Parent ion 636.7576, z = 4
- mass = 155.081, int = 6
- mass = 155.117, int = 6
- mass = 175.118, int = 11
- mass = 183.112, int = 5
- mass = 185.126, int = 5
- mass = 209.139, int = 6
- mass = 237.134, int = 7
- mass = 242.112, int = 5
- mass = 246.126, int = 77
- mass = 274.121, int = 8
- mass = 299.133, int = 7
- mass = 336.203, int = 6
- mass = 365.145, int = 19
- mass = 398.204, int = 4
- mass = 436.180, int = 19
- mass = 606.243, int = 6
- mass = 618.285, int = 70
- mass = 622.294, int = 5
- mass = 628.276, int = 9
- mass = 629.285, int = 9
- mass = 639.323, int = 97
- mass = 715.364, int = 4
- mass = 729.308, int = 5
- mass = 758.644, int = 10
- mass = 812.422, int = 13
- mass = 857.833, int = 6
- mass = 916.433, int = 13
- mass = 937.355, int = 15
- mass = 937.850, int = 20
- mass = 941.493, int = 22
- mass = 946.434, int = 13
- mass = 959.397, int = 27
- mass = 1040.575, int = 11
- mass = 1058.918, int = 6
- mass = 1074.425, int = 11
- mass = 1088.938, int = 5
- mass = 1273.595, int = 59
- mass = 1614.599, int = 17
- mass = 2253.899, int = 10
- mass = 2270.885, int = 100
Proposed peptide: C[Carbamidomethyl]LPGSGVC[Carbamidomethyl]VDC[Carbamidomethyl]QHN[Deamidated]TEGAHC[Carbamidomethyl]ER
P(correct): 0.90
Monoisotopic mass: 2543.0046 Da
Backbone bonds with an ion: 9 of 21
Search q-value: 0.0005
Organism: Homo sapiens
Observed mass: 2543.001 Da
Order not fixed by the main ion series: C1-L2, P3-G4, S5-V7, C8-V9, D10-Q12, T15-E16, G17-E21
Ions assigned:
- mass = 155.081, int = 6, ion = ?
- mass = 155.117, int = 6, ion = ?
- mass = 175.118, int = 11, ion = y1
- mass = 183.112, int = 5, ion = ?
- mass = 185.126, int = 5, ion = ?
- mass = 209.139, int = 6, ion = ?
- mass = 237.134, int = 7, ion = ?
- mass = 242.112, int = 5, ion = PGS internal
- mass = 246.126, int = 77, ion = a2
- mass = 274.121, int = 8, ion = b2
- mass = 299.133, int = 7, ion = PGSG internal
- mass = 336.203, int = 6, ion = ?
- mass = 365.145, int = 19, ion = ?
- mass = 398.204, int = 4, ion = PGSGV internal
- mass = 436.180, int = 19, ion = ?
- mass = 606.243, int = 6, ion = y10(2+)
- mass = 618.285, int = 70, ion = ?
- mass = 622.294, int = 5, ion = ?
- mass = 628.276, int = 9, ion = ?
- mass = 629.285, int = 9, ion = ?
- mass = 639.323, int = 97, ion = ?
- mass = 715.364, int = 4, ion = ?
- mass = 729.308, int = 5, ion = y6
- mass = 758.644, int = 10, ion = ?
- mass = 812.422, int = 13, ion = ?
- mass = 857.833, int = 6, ion = ?
- mass = 916.433, int = 13, ion = ?
- mass = 937.355, int = 15, ion = y15(2+)
- mass = 937.850, int = 20, ion = y15(2+) M+1
- mass = 941.493, int = 22, ion = ?
- mass = 946.434, int = 13, ion = ?
- mass = 959.397, int = 27, ion = y8
- mass = 1040.575, int = 11, ion = ?
- mass = 1058.918, int = 6, ion = y18(2+)
- mass = 1074.425, int = 11, ion = y9
- mass = 1088.938, int = 5, ion = ?
- mass = 1273.595, int = 59, ion = ?
- mass = 1614.599, int = 17, ion = y13
- mass = 2253.899, int = 10, ion = ?
- mass = 2270.885, int = 100, ion = y20

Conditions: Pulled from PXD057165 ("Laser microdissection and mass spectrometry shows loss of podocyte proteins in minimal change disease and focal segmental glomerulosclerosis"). The origin of the sample is Homo sapiens. Experimental condition: material: kidney glomeruli (laser-microdissected, FFPE biopsy); clinical group: membranous nephropathy. The peptides result from digestion with trypsin. Recorded on Q Exactive.